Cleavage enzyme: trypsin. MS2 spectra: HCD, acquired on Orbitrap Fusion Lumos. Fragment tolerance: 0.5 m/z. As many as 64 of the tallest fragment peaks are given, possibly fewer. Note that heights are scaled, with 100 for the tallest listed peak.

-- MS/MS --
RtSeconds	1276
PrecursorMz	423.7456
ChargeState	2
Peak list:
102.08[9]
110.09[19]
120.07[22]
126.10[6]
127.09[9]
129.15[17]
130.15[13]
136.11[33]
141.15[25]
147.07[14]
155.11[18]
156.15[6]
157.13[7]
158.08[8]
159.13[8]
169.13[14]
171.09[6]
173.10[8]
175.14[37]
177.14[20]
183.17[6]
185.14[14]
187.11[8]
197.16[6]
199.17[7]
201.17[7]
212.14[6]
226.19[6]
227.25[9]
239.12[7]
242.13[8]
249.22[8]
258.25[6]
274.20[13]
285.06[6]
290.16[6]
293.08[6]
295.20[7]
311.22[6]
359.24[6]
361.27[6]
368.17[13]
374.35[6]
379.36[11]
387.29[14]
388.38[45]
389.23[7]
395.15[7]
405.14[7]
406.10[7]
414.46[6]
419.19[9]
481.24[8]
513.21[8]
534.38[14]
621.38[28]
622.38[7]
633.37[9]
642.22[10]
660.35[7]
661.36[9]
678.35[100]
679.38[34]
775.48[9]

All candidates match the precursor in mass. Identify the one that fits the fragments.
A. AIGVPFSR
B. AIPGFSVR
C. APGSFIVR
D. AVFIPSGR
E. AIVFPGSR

Choice C, APGSFIVR. Count the b and y ions that match: 5 for A, 6 for B, 11 for C, 4 for D and 4 for E.

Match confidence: confident
Assigned peaks:
m/z 120.07: F immonium
m/z 141.15: a2
m/z 157.13: y1-18
m/z 158.08: y1-17
m/z 169.13: b2
m/z 175.14: y1
m/z 226.19: b3
m/z 274.20: y2
m/z 295.20: b4-18
m/z 311.22: y5^2
m/z 387.29: y3
m/z 388.38: y7^2
m/z 534.38: y4
m/z 621.38: y5
m/z 622.38: y5 isotope
m/z 660.35: y6-18
m/z 661.36: y6-17
m/z 678.35: y6
m/z 679.38: y6 isotope
m/z 775.48: y7